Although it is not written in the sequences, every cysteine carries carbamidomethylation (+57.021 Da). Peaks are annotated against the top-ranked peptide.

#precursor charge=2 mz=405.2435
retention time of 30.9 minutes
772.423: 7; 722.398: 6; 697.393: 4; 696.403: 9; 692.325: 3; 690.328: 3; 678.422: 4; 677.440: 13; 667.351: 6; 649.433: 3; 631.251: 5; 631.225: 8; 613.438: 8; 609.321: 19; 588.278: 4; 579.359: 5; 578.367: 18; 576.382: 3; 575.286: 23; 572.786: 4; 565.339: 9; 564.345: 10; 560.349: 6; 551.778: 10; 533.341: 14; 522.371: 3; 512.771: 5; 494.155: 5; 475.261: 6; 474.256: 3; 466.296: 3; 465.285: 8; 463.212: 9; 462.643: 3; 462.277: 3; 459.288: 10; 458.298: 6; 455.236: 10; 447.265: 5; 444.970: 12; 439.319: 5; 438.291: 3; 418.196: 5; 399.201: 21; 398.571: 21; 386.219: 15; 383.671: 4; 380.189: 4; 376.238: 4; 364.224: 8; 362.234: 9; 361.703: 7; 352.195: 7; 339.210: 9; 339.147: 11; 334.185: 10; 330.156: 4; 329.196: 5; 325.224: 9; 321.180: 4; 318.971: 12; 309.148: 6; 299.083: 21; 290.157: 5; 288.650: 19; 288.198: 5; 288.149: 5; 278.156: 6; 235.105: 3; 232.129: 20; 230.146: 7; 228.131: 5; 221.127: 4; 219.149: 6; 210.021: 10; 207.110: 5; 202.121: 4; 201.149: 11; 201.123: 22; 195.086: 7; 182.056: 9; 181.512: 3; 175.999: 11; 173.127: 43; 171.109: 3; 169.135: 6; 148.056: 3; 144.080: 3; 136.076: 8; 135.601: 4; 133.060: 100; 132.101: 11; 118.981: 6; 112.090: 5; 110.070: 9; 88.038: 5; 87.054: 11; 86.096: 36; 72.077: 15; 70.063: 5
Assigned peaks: y1 +N at 133.06, y2 +V at 232.13, y4 +LI at 458.30, y6 +TH at 696.40, b3 +ITH at 352.20, b4 +L at 465.29, b5 +I at 578.37, b6 +V at 677.44, b3-18 at 334.19, b4-18 at 447.27, b5-18 at 560.35, immonium L/I at 86.10, immonium H at 110.07
Best hit: ITHLIVN (0.45); or ITHIIVN (0.45)
Mass alone cannot separate the I and L versions.
Observed mass: 808.472 Da

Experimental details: Species of origin: Morus alba. Protease: trypsin. Mass spectrometer: 6550 iFunnel Q-TOF LC/MS. Fragmentation method: CID.